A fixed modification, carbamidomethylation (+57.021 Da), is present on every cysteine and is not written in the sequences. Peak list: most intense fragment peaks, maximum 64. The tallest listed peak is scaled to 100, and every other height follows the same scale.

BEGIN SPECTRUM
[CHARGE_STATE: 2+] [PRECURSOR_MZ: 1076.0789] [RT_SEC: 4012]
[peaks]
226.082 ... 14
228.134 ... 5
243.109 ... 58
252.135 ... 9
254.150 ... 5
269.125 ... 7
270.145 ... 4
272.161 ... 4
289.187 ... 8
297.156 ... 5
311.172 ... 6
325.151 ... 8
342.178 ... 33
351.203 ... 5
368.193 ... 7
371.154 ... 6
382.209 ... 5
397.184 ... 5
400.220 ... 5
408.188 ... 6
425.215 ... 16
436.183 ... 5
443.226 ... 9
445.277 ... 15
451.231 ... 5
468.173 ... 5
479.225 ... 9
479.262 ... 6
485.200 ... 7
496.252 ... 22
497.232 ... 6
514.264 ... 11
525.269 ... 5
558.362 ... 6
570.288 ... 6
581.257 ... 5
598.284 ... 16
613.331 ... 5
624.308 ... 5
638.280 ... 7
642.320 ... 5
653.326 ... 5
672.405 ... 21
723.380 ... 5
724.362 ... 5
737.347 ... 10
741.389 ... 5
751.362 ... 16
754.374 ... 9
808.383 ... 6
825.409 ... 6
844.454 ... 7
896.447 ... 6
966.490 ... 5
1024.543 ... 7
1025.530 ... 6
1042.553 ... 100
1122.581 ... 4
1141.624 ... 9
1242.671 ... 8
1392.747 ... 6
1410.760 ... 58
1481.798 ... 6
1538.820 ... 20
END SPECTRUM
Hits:
1. NQVTAVGAPATVPTGDNIGVAAK (almost certain)
Modified residues: none
Elemental formula: C92H155N27O32
Share of listed intensity explained: 76%
Backbone bonds with an ion: 15 of 22
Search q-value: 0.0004
Neutral mass: 2150.143 Da
Assigned peaks: 289.187 y3, 445.277 y5, 558.362 y6, 672.405 y7, 844.454 y9, 1042.553 y11, 1141.624 y12, 1242.671 y13, 1410.760 y15, 1481.798 y16, 1538.820 y17, 243.109 b2, 342.178 b3, 443.226 b4, 514.264 b5, 613.331 b6, 741.389 b8, 272.161 y3-NH3, 1024.543 y11-H2O, 1025.530 y11-NH3, 1392.747 y15-H2O, 226.082 b2-NH3, 325.151 b3-NH3, 425.215 b4-H2O, 496.252 b5-H2O, 497.232 b5-NH3, 653.326 b7-NH3, 723.380 b8-H2O, 724.362 b8-NH3, 228.134 int. QV, 252.135 int. PAT-H2O, 270.145 int. PAT, 297.156 int. GAPA, 371.154 int. PTGD, 400.220 int. QVTA, 485.200 int. PTGDN, 598.284 int. PTGDNI

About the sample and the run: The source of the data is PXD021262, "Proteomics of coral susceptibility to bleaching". Sample details: organism: Montipora capitata; material: coral tissue and skeletal matrix. Proteins were digested with trypsin. Spectra were recorded on Q Exactive using HCD fragmentation.